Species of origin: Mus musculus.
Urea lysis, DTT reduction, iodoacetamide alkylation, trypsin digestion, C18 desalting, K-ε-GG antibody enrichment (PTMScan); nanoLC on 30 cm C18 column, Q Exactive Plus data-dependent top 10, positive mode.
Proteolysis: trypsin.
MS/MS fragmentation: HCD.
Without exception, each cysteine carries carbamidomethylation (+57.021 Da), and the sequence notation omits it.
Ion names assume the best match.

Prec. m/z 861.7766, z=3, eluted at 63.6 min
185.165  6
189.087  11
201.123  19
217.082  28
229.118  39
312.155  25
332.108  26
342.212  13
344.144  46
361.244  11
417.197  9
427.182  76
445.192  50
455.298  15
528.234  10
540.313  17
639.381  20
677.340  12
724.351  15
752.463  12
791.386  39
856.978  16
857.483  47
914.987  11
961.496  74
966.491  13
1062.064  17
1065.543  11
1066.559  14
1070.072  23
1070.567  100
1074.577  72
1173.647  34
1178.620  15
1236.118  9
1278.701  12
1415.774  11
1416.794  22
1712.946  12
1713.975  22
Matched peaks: 189.087 is internal DT-CO, 201.123 is a2, 217.082 is internal DT, 229.118 is b2, 312.155 is internal PVD, 332.108 is internal DDT, 342.212 is internal K[+114.0429]V, 344.144 is b3, 361.244 is y3, 417.197 is a4, 427.182 is b4-H2O, 445.192 is b4, 455.298 is internal LK[+114.0429]V, 540.313 is internal PSLK[+114.0429], 639.381 is internal PSLK[+114.0429]V, 677.340 is y6, 752.463 is internal PSLK[+114.0429]VL, 791.386 is y7, 856.978 is y15(2+), 961.496 is y9, 1070.072 is y19(2+), 1074.577 is y10, 1173.647 is y11, 1415.774 is y12, 1712.946 is y15
Top hit: IDDTPVDDPSLK[+114.0429]VLVANNSDTLK
Certainty: 0.99
Modified residues: a diglycine remnant of ubiquitin on K12
Precursor error: +0.2 ppm
Intensity explained: 69%
Bonds covered: 11 of 22
Protein match: F-box/LRR-repeat protein 3 (Fbxl3, Q8C4V4)
Protein positions: 179-201
Taxon: Mus musculus
Measured neutral mass: 2582.308 Da
Order taken from the database: I1-D2, P5-D8, P9-L11, V15-A16, N18-D20, T21-K23